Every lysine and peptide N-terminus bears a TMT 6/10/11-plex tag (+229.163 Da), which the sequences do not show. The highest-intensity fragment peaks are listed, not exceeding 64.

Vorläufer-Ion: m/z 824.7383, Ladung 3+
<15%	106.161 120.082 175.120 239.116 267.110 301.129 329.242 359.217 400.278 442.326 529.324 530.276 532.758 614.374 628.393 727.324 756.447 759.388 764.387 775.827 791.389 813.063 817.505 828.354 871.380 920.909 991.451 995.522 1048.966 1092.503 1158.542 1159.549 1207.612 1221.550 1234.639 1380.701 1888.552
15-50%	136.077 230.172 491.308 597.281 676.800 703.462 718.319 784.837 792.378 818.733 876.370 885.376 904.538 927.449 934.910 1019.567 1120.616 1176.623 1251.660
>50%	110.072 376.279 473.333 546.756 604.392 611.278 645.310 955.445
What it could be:
* EGNDFYHEMTDSNVIDK [99%]
Elemental formula: C101[13C]8H164N24[15N]2O37S
Calculated mass: 2471.1680 Da
Intensity explained: 83%
Precursor neutral mass: 2471.193 Da
Stretches of unproven order: G2-D4
Ion assignments: 110.072 is imm(H); 611.278 is b8²⁺; 955.445 is b6; 604.392 is y3; 376.279 is y1; 645.310 is b4; 546.756 is b7²⁺; 792.378 is b5; 491.308 is y2; 230.172 is whole tag; 784.837 is b11²⁺; 934.910 is b14²⁺; 1120.616 is y8; 885.376 is b13²⁺; 904.538 is y6; 136.077 is imm(Y); 818.733 is prec-H2O³⁺; 676.800 is b9²⁺; 1019.567 is y7; 1251.660 is y9; 927.449 is a6; 703.462 is y4; 876.370 is b13-H2O²⁺; 718.319 is b10-H2O²⁺; 817.505 is y5; 120.082 is imm(F); 828.354 is b12²⁺; 727.324 is b10²⁺; 267.110 is int(HE); 1092.503 is b7; 1380.701 is y10; 759.388 is y11²⁺; 359.217 is b1; 991.451 is b15²⁺; 775.827 is b11-H2O²⁺; 1221.550 is b8; 1048.966 is b16²⁺; 764.387 is a5; 239.116 is int(HE-CO); 1234.639 is y9-NH3

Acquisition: Peptides were generated by digestion with trypsin. Frag. method: HCD.